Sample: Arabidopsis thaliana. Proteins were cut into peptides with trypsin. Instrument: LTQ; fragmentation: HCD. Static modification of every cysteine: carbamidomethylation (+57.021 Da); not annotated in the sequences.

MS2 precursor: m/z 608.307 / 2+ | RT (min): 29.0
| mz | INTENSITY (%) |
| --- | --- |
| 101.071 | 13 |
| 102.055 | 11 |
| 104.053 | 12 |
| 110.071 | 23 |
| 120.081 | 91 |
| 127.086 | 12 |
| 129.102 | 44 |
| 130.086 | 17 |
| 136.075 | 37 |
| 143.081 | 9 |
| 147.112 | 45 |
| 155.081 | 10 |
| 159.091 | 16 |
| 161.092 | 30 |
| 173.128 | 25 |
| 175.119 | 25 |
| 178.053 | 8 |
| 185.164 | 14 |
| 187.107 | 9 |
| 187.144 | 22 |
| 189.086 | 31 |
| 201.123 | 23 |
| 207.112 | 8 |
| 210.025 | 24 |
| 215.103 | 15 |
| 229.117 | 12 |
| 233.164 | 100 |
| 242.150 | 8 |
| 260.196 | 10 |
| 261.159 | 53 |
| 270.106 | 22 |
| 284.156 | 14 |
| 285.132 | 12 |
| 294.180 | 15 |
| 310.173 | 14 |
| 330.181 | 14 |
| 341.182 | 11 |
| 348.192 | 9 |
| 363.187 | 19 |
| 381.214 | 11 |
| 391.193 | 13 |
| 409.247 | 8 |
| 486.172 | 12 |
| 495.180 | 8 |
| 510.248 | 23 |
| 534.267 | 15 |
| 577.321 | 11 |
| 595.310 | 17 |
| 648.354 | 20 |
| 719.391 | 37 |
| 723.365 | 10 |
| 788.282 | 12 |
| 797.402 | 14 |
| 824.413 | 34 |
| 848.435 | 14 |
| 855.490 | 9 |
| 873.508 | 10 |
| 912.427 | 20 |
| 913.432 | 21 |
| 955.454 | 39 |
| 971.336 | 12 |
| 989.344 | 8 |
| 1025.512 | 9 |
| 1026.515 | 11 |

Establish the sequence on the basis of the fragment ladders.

In neutral form, the 2+ precursor at m/z 608.307 has a mass of 1214.599 Da.

y ladder (C-terminus first), start = water + proton (19.018):
y1 147.112: +128.094 = K
y2 310.173: +163.061 = Y
y3 409.247: +99.074 = V
y(n) 595.310: +186.063 = possibly W, or A + D, or E + G
y(n) 723.365: +128.055 = Q
y(n) 824.413: +101.048 = T
y(n) 955.454: +131.041 = M
Interval from the last y ion to the full peptide (MH+): 260.15 = possibly F + L/I

These singly charged ions give only part of the sequence: <260.15>MTQ<186.063>VYK.

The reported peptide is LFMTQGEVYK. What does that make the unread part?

LF weighs 260.152, for the gap of 260.15.
GE weighs 186.064, for the gap of 186.063.
Whole peptide: calculated 1214.601 Da, measured 1214.599.

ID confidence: very high
What each peak is: 147.112 y1 | 310.173 y2 | 409.247 y3 | 595.310 y5 | 723.365 y6 | 824.413 y7 | 955.454 y8 | 261.159 b2 | 129.102 y1-H2O | 130.086 y1-NH3 | 233.164 a2 | 101.071 imm. Q | 102.055 imm. E | 104.053 imm. M | 120.081 imm. F | 136.075 imm. Y